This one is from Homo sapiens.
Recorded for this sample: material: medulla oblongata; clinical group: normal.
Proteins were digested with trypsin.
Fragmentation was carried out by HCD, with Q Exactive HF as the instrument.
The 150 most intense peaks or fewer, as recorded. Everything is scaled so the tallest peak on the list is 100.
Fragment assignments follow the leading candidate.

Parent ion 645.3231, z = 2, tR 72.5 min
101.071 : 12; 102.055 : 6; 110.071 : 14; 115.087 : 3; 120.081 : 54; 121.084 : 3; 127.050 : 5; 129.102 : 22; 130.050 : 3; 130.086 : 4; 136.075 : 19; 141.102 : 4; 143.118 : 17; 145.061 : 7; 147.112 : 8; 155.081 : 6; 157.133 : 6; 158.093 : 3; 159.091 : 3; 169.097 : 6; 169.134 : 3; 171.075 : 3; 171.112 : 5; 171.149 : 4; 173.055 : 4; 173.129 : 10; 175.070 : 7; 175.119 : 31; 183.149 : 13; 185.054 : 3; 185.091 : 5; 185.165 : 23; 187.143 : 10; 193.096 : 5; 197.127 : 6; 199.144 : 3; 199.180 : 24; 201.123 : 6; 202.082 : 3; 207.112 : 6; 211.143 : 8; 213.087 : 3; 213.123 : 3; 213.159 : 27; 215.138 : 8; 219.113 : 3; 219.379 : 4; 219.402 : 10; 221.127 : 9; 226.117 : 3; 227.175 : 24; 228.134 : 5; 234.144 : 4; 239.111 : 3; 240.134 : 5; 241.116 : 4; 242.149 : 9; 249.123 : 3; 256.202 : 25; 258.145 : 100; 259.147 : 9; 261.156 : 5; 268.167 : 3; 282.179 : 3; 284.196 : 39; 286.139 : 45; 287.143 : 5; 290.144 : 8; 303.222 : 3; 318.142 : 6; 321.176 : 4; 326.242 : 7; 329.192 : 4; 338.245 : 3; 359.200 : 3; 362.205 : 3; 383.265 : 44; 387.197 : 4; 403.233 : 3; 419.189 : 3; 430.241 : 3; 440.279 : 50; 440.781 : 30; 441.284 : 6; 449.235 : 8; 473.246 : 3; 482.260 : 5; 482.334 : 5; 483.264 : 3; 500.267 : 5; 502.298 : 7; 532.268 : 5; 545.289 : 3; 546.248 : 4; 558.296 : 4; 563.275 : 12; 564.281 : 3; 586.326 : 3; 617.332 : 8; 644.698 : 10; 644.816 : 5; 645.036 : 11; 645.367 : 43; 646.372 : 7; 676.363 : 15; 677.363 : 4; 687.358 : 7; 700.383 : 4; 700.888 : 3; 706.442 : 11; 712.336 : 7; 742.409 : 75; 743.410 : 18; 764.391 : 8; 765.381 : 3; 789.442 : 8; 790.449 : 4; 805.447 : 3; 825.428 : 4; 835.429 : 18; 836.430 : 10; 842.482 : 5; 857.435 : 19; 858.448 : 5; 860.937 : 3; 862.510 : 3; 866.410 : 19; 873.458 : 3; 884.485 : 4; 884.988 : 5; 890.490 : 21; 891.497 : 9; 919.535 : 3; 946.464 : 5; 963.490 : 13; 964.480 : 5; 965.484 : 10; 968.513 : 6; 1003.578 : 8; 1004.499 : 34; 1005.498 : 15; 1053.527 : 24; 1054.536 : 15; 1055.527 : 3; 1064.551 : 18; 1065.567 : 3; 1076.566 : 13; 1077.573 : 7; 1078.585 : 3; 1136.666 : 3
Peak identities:
175.119  y1
290.144  y2
419.189  y3
532.268  y4
742.409  y6
857.435  y7
1004.499  y8
173.055  b1
286.139  b2
158.093  y1-NH3
145.061  a1
258.145  a2
102.055  E immonium
120.081  F immonium
121.084  F immonium isotope
259.147  a2 isotope
287.143  b2 isotope
743.410  y6 isotope
1005.498  y8 isotope
Proposed sequence: [+57.0215]-DLFDPIIEDR [likely]; else D[+57.0215]LFDPIIEDR [unlikely]
Positional isomers that this scan does not fully resolve.
Protein: Creatine kinase B-type (CKB, P12277)
Location: 87-96